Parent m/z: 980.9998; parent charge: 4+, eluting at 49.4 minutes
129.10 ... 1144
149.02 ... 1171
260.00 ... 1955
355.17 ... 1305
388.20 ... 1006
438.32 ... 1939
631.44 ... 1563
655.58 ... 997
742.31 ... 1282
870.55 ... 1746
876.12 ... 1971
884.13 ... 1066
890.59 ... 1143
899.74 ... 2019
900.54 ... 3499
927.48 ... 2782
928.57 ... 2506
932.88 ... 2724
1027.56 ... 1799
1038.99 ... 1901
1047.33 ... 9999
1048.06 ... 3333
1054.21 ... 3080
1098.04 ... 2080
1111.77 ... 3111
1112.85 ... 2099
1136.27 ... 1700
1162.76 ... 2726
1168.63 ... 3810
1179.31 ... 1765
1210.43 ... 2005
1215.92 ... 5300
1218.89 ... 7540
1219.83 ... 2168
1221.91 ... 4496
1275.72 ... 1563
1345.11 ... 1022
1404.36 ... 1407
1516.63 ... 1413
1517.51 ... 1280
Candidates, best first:
#1 MQQENMKPQEQLTLEPYERDHAVVVGIYRPPPK, probability 90%
Formula: C173H274N48O52S2; Monoisotopic mass: 3919.9713 Da; Mass error: -0.3 ppm; Bond coverage: 14 of 32; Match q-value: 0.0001; Precursor neutral mass: 3919.970 Da; Order not shown by the fragments: M1-Q2, E4-N5, P8-L12, P16-H21, A22-V23, I27-R29, P30-K33
Assigned peaks:
| m/z | ion |
|---|---|
| 438.32 | y4 |
| 870.55 | y7 |
| 927.48 | y8 |
| 1047.33 | y18^2+ |
| 1111.77 | y19^2+ |
| 1168.63 | y20^2+ |
| 1218.89 | y21^2+ |
| 1516.63 | y26^2+ |
| 1054.21 | y27^3+ |
| 260.00 | b2 |
| 388.20 | b3 |
| 631.44 | b5 |
| 890.59 | b7 |
| 876.12 | b21^3+ |
| 932.88 | b23^3+ |
| 129.10 | y1-H2O |
| 1048.06 | y27-H2O^3+ |

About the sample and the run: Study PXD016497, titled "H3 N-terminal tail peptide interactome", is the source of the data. The sample was sourced from Xenopus laevis. Streptavidin beads carrying biotinylated H3.3 tail peptides incubated with interphase or mitotic egg extracts, washed, on-bead trypsin/LysC digestion, C18 StageTip desalting; RSLCnano nanoLC coupled to an Orbitrap Fusion Tribrid; Sequest HF search (Proteome Discoverer). Experimental condition: material: egg extract; extract: biotinylated H3.3 N-terminal tail peptide pull-down, streptavidin beads. The digesting enzyme was trypsin. Fragmentation mode: HCD. Fragment m/z values are accurate only to about 0.5.